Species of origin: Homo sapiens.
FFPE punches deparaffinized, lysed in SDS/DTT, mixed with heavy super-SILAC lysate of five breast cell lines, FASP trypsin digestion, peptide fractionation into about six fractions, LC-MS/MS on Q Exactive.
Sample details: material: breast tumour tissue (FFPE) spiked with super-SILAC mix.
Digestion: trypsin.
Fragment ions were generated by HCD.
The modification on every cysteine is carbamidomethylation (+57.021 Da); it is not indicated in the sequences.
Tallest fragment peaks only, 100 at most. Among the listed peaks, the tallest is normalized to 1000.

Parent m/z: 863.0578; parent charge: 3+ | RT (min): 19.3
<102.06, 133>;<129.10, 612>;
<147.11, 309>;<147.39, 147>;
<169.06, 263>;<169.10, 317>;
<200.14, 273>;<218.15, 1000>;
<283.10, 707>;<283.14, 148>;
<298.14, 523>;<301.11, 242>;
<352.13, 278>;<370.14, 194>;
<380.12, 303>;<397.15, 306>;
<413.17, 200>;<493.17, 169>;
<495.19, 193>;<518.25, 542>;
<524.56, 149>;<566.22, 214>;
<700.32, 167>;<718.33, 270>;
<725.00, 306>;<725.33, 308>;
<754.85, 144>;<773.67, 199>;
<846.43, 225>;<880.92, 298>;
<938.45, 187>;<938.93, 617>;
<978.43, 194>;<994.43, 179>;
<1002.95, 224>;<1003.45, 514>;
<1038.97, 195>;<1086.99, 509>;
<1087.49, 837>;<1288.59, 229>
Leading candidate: EGNNPAEN[Deamidated]GDAKTDQAQKAEGAGDAK (prob. 90%)
PTMs: deamidation on N8 | Monoisotopic mass: 2586.1430 Da | Matched intensity: 75% | Bond coverage: 11 of 25 | From protein: Non-histone chromosomal protein HMG-17 (HMGN2, P05204) | Protein positions: 65-90 | Taxon: Homo sapiens | Measured neutral mass: 2586.152 Da | Residues the ladder does not order: E1-N3, P5-A6, G9-T13, D14-Q17, A19-E20, G21-D24
Peak assignments:
y2+: 218.15
y22++ isotope: 1087.49
b3-H2O+: 283.10
y1-H2O+: 129.10
y6+: 518.25
int PAE: 298.14
y20++ isotope: 1003.45
y22++: 1086.99
int PA: 169.10
y1+: 147.11
b4-H2O+: 397.15
y18++: 880.92
y2-H2O+: 200.14
y8+: 718.33
b2-H2O+: 169.06
b3+: 301.11
y13+: 1288.59
y9+: 846.43
y20++: 1002.95
b6-NH3+: 566.22
int PAEN[Deamidated]: 413.17
b5-NH3+: 495.19
y19++: 938.45
y20-NH3++: 994.43
y8-H2O+: 700.32
int NPA: 283.14
a1+: 102.06